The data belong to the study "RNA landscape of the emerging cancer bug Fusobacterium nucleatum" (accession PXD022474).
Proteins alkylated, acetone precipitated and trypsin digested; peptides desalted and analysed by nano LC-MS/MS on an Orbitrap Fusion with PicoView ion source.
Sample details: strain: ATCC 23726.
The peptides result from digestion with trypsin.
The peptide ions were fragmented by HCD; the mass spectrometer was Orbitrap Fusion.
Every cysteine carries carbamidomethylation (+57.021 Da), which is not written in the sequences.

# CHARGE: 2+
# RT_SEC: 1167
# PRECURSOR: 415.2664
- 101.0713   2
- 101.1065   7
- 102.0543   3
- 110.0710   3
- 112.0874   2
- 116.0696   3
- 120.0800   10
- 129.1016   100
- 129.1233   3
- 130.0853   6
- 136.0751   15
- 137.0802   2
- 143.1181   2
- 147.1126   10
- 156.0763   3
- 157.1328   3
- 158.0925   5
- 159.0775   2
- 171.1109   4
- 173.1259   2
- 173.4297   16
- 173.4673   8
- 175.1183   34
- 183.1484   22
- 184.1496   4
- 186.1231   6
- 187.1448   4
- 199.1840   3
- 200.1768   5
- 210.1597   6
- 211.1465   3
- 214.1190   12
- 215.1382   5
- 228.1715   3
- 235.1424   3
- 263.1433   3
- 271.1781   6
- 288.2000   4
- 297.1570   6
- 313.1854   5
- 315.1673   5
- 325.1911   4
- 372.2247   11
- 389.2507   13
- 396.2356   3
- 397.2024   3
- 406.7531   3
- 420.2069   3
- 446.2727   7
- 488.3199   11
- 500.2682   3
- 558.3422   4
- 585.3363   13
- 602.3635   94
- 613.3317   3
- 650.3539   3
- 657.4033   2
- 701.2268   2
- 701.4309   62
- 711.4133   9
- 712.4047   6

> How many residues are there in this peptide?
Residues: 7.

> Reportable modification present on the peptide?
No modifications to list.

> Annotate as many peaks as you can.
y1 +R (175.1183) | y2 +L (288.2000) | y3 +T (389.2507) | y4 +V (488.3199) | y5 +N (602.3635) | y6 +V (701.4309) | b2 +KV (228.1715) | y1-NH3 (158.0925) | y2-NH3 (271.1781) | y3-NH3 (372.2247) | y5-NH3 (585.3363) | b2-H2O (210.1597) | b2-NH3 (211.1465) | b3-NH3 (325.1911) | a1 (101.1065) | a2 (200.1768) | precursor-NH3²⁺ (406.7531) | VN-CO internal (186.1231) | TL-CO internal (187.1448) | VN internal (214.1190) | TL internal (215.1382) | NVT-H2O internal (297.1570) | VNV internal (313.1854) | NVT internal (315.1673) | imm. R-NH3 (112.0874)

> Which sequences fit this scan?
1. KVNVTLR (99%)

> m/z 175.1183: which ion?
m/z 175.1183 is labelled y1, which refers to the last residue (R), charge 1+.